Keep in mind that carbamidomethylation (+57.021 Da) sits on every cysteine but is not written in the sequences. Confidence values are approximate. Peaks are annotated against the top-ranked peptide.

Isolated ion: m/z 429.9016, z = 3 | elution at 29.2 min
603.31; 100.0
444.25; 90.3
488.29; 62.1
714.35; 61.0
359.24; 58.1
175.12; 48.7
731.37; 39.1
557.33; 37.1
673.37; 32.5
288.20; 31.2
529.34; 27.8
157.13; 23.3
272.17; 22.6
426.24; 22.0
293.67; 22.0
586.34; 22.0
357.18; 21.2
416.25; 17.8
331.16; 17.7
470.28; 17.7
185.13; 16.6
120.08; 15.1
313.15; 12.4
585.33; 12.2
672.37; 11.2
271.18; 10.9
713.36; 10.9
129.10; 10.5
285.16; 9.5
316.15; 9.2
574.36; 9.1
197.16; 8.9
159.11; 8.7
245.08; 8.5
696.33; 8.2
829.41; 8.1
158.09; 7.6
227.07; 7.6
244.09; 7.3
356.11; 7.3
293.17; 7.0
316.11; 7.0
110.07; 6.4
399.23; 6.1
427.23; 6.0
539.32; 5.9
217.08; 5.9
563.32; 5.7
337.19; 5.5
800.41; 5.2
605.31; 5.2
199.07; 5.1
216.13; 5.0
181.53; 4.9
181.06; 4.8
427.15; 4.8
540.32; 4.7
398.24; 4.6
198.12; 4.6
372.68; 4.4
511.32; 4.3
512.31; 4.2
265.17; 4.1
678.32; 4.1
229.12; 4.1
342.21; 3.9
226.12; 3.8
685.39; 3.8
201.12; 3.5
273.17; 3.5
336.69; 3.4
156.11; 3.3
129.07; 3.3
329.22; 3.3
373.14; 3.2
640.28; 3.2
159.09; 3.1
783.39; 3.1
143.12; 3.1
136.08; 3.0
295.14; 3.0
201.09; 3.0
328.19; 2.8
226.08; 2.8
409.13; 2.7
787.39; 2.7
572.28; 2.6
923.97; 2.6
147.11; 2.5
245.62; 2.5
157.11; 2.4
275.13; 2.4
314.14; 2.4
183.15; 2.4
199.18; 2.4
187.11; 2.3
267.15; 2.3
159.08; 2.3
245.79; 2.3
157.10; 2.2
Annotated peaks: 175.12 y1, 288.20 y2, 359.24 y3, 488.29 y4, 603.31 y5, 731.37 y6, 216.13 b2, 331.16 b3, 444.25 b4, 557.33 b5, 685.39 b6, 800.41 b7, 157.11 y1-H2O, 158.09 y1-NH3, 271.18 y2-NH3, 342.21 y3-NH3, 470.28 y4-H2O, 713.36 y6-H2O, 714.35 y6-NH3, 357.18 y6-H2O²⁺, 198.12 b2-H2O, 313.15 b3-H2O, 314.14 b3-NH3, 426.24 b4-H2O, 539.32 b5-H2O, 783.39 b7-NH3, 416.25 a4, 529.34 a5, 157.13 int(AL-CO), 185.13 int(AL), 201.09 int(EA), 201.12 int(DL-CO), 217.08 int(DE-CO), 227.07 int(DE-H2O), 229.12 int(DL), 244.09 int(QD), 245.08 int(DE), 316.11 int(DEA), 316.15 int(SDL), 373.14 int(QDE)
Match: KSDLIQDEALR
P(correct): 99%
Next best: n/a
Chemical formula: C54H94N16O20
Calculated mass: 1286.6830 Da
Mass error: -0.0 ppm
Bond coverage: 9 of 10
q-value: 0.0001
Source protein: E3 SUMO-protein ligase NSE2 (NSMCE2, Q96MF7)
Residues: 222-232
Species: Homo sapiens
Precursor neutral mass: 1286.683 Da
Order taken from the database: K1-S2

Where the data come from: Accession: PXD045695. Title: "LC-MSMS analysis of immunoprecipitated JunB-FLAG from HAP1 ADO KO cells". organism=Homo sapiens. The study asks whether N-terminal cysteine proteins are acetylated by NatA or oxidised by the oxygen-sensing enzyme ADO. Here, FLAG-tagged JunB was immunoprecipitated from ADO knockout HAP1 cells treated with control siRNA or siRNA against NAA10 or NAA20, with two biological replicates each. The JunB N-terminal acetylation status was then determined by LC-MS/MS. Sample details: strain: HAP1; material: cells; genotype: ADO knockout, transfected with JUNB-FLAG plasmid; health: chronic myelogenous leukemia derived cell line; treatment: non-targeting control siRNA; dose: 25 nM siRNA; medium: IMDM; extract: JUNB-FLAG immunoprecipitation (Flag-Trap), Arg-C digest. How were the spectra acquired? On Orbitrap Eclipse, using HCD.